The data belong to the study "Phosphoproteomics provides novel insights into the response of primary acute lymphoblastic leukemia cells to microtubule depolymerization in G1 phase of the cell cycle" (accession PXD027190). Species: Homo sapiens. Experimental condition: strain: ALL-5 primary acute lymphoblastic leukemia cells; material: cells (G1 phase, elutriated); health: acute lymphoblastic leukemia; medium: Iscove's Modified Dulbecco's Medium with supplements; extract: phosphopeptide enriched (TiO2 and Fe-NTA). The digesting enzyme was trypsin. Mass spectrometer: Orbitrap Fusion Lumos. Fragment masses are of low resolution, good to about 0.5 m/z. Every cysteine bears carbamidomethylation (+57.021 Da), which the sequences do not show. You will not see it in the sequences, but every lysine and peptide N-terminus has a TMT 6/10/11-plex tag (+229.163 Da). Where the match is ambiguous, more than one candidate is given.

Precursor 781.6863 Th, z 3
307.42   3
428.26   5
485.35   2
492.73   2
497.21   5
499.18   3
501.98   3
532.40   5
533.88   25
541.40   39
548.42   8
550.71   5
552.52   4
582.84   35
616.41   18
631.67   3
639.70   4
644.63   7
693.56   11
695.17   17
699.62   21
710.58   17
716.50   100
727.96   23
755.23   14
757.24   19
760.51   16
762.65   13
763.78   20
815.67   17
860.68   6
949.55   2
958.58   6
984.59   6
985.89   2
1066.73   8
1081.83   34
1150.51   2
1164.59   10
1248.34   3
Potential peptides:
1. AM(+15.99)VS(+79.97)PFHS(+79.97)PPSTPSSPGVR [0.90]
Molecular formula: C93[13C]4H154N25[15N]O35P2S
Calculated monoisotopic mass: 2342.0370 Da
Mass error: +0.0 ppm
Bond coverage: 7 of 18
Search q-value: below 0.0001
Protein match: CapZ-interacting protein (RCSD1, Q6JBY9)
Organism: Homo sapiens
Observed mass: 2342.037 Da
Order not shown by the fragments: A1-S4, P5-F6, P10-T12, P13-S15, P16-R19
Peak annotations: y4 428.26 | y11-18^2 532.40 | y11^2 541.40 | b7^2 548.42 | b8-98^2 582.84 | b9-98^2 631.67 | y13-98^2 644.63 | y13^2 693.56 | y7 699.62 | b11-18^2 763.78 | y15^2 815.67 | b6-98 860.68 | b15-18^2 949.55 | y10 984.59 | y11 1081.83 | b8-98 1164.59